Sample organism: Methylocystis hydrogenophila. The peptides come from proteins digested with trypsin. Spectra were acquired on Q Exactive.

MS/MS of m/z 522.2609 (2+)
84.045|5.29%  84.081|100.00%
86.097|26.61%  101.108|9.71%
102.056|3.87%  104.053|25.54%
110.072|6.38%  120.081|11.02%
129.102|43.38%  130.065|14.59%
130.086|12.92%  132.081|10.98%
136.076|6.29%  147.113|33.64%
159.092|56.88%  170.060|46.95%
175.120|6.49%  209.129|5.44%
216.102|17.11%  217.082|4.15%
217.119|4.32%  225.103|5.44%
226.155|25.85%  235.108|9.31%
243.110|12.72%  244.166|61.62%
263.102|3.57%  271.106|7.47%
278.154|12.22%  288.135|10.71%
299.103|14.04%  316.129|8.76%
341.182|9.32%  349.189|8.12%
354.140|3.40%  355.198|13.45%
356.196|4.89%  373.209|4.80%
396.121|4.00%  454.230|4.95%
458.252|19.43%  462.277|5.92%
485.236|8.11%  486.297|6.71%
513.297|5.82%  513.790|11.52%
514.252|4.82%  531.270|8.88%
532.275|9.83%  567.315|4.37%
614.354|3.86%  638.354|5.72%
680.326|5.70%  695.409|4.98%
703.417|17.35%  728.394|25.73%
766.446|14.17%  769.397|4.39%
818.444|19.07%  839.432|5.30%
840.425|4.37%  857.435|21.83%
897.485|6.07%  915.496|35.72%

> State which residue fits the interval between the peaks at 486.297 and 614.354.
The two peaks differ by 128.057; this matches glutamine (Q), residue mass 128.059.

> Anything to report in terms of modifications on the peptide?
Nope.

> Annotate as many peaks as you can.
{"84.05": "immonium E-H2O", "84.08": "immonium K-NH3", "86.10": "immonium L/I", "101.11": "immonium K", "102.06": "immonium E", "129.10": "y1-H2O", "130.09": "y1-NH3", "147.11": "y1", "159.09": "immonium W", "244.17": "y2", "288.14": "a2", "316.13": "b2", "355.20": "y3-H2O", "356.20": "int(NQL)", "373.21": "y3", "485.24": "int(ENQL)", "486.30": "y4", "614.35": "y5", "728.39": "y6", "839.43": "y7-H2O", "857.44": "y7"}

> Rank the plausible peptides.
WENQLEPK (0.99)
Another precursor seems to contribute: KPDGAILAMK, charge 2, m/z 522.30; its peaks: b2 226.16, y2 278.15, b3 341.18, y3 349.19, y4 462.28, b7 695.41, y7 703.42, b8 766.45, y8 818.44, b9 897.49, y9 915.50